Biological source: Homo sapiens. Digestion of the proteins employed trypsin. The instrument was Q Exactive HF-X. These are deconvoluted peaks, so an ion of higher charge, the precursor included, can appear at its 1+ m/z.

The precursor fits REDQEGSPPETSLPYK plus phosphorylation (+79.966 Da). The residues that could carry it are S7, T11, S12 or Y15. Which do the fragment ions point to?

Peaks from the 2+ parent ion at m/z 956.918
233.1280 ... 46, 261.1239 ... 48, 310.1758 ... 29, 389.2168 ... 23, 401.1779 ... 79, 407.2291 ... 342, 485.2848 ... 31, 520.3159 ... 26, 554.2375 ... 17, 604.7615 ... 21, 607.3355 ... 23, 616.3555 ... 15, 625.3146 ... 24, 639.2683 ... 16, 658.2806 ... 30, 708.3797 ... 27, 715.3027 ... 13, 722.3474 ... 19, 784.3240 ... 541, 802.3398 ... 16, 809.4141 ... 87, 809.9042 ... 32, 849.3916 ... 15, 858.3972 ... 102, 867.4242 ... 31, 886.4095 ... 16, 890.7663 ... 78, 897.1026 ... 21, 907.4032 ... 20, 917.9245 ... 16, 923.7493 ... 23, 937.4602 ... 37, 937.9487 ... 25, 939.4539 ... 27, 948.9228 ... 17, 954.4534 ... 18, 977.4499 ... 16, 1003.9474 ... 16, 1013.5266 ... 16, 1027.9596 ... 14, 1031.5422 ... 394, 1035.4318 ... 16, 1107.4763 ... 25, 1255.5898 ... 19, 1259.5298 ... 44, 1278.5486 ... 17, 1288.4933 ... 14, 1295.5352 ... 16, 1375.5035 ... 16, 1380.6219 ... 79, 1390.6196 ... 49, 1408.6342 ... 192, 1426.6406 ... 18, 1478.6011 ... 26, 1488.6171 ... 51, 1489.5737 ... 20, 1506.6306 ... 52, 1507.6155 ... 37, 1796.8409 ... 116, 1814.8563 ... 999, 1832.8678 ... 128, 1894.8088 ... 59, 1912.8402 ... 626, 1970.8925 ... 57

A fit to y6 at 708.3797 and y9 at 1031.5422 is obtained with S7 and not with T11. Placement on S7 fits y5 at 607.3355, y6 at 708.3797 and y9 at 1031.5422; placement on S12 does not. When tested against y2 at 310.1758, y3 at 407.2291 and y9 at 1031.5422, the placement at S7 holds and the placement at Y15 does not. The modification lies on S7, hence REDQEGS[+79.9663]PPETSLPYK.

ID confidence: 99%
Fragment ions:
310.1758: y2
407.2291: y3
520.3159: y4
607.3355: y5
708.3797: y6
1031.5422: y9
401.1779: b3
658.2806: b5
715.3027: b6
1506.6306: b13
802.3398: b14++
389.2168: y3-H2O
1013.5266: y9-H2O
784.3240: b7-H3PO4
1107.4763: b10-H3PO4
554.2375: b10-H3PO4++
1288.4933: b11-H2O
604.7615: b11-H3PO4++
1295.5352: b12-H3PO4
1375.5035: b12-H2O
1408.6342: b13-H3PO4
1488.6171: b13-H2O
1489.5737: b13-NH3
1478.6011: a13
1912.8402: precursor
625.3146: internal-PPETSL
1507.6155: b13 isotope